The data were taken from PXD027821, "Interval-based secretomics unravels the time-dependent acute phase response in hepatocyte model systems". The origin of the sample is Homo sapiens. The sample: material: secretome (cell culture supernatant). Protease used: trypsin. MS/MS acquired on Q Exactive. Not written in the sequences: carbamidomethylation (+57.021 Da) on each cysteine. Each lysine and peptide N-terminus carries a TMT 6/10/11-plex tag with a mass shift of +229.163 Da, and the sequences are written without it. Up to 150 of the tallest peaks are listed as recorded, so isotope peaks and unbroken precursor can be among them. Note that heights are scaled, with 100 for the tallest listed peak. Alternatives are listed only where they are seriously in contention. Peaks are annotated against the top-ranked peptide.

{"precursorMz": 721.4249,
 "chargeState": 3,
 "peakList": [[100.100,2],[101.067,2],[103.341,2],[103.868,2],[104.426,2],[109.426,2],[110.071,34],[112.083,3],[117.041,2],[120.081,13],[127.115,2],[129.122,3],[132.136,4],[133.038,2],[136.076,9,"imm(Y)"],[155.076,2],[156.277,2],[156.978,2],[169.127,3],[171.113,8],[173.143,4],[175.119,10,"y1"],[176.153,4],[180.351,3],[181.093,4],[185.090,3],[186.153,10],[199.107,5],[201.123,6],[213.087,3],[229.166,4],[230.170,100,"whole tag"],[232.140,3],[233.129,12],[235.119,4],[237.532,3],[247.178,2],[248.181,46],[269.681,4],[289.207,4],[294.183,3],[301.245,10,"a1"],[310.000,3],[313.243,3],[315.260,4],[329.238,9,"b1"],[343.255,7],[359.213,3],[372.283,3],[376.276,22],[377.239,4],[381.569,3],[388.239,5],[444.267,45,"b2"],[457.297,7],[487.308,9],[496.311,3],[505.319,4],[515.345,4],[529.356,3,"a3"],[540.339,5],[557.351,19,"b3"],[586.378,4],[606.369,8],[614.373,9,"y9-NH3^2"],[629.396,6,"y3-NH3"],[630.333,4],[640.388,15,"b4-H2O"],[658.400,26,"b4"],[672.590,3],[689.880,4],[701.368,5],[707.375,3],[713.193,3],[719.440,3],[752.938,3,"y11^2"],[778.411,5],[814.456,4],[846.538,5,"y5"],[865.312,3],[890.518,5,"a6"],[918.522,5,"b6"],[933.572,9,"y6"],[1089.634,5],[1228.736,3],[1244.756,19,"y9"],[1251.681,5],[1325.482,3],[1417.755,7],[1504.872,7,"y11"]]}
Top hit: VDLTPYPTISSINKR
Assignment confidence: 99%
Calculated mass: 2161.2512 Da; Intensity explained: 46%; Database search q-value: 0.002; Precursor neutral mass: 2161.253 Da; Residues the ladder does not order: P5-Y6, P7-I9, S11-K14